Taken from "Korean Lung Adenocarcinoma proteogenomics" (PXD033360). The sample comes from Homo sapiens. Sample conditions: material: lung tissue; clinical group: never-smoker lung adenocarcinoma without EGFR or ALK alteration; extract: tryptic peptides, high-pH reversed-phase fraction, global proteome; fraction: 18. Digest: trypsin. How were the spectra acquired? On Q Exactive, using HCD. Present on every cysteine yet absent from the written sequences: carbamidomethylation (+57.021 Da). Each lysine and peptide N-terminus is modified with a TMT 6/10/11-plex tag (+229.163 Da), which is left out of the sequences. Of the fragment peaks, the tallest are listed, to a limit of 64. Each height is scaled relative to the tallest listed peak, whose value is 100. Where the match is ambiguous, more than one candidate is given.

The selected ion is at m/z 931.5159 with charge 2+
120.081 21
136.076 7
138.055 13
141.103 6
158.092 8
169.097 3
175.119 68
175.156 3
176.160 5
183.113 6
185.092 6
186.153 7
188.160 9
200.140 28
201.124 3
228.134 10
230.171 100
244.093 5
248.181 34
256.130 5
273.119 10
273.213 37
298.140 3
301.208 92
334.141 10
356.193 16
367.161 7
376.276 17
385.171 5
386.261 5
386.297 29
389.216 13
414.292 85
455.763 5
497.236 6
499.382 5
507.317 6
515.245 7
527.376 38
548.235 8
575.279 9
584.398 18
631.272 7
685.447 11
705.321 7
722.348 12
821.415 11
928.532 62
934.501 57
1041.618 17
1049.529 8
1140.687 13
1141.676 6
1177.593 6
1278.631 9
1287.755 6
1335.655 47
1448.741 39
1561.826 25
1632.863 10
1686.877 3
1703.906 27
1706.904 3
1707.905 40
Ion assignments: F immonium (120.081), y1-NH3 (158.092), y1 (175.119), intact tag (230.171), internal QD (244.093), y2-NH3 (273.119), a1 (273.213), b1 (301.208), internal FGE (334.141), a2 (386.297), y3 (389.216), b2 (414.292), a3 (499.382), b3 (527.376), y5 (575.279), b4 (584.398), b5 (685.447), y6-NH3 (705.321), y6 (722.348), y7 (821.415), b7 (928.532), y8 (934.501), b8 (1041.618), y9 (1049.529), b9 (1140.687), y10 (1177.593), y11 (1278.631), b10 (1287.755), y12 (1335.655), y13 (1448.741), y14 (1561.826)
Putative IDs:
1. AIIGTQDIVFGEVDR [99%]
Calculated mass: 1861.0148 Da; Error: +1.3 ppm; Organism: Homo sapiens; Precursor neutral mass: 1861.017 Da; Specificity: one end was not made by the enzyme; Order not shown by the fragments: G11-E12, V13-D14